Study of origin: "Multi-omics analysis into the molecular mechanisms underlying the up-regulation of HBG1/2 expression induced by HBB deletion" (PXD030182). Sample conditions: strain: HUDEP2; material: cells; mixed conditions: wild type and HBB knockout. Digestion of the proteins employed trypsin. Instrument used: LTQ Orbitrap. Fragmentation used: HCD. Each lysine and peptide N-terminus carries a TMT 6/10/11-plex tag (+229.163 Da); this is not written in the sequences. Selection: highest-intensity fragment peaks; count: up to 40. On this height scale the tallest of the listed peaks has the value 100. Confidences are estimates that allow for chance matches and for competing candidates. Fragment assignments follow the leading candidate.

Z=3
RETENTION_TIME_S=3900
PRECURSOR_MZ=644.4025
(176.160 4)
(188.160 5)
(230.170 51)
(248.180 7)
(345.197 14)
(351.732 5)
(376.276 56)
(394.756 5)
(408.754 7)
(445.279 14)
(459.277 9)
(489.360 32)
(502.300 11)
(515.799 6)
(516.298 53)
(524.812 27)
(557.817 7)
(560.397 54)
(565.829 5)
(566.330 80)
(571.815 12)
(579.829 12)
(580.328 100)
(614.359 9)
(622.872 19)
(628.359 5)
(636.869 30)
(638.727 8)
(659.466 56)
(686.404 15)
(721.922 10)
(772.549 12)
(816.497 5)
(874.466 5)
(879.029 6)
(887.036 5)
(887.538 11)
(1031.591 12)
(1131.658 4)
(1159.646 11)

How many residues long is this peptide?
Residue count: 11.

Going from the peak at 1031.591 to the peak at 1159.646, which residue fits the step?
The gap comes to 128.055. The residue that fits is glutamine (Q), residue mass 128.059.

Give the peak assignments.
[(376.276, "y1 +K"), (489.360, "y2 +I"), (560.397, "y3 +A"), (659.466, "y4 +V"), (772.549, "y5 +I"), (345.197, "b1 +D"), (351.732, "b2(2+) +K"), (816.497, "b3 +N"), (408.754, "b3(2+)"), (459.277, "b4(2+) +T"), (1031.591, "b5 +N"), (516.298, "b5(2+)"), (1159.646, "b6 +Q"), (580.328, "b6(2+)"), (636.869, "b7(2+) +I"), (686.404, "b8(2+) +V"), (721.922, "b9(2+) +A"), (571.815, "b6-NH3(2+)"), (628.359, "b7-NH3(2+)"), (1131.658, "a6"), (638.727, "parent-NH3(3+)"), (230.170, "tag ion")]

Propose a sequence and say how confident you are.
DKNTNQIVAIK, secure, 99%

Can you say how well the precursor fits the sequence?
Calc. m/z 644.4013, error +1.9 ppm.

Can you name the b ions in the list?
b1, b2, b3, b4, b5, b6, b7, b8 and b9.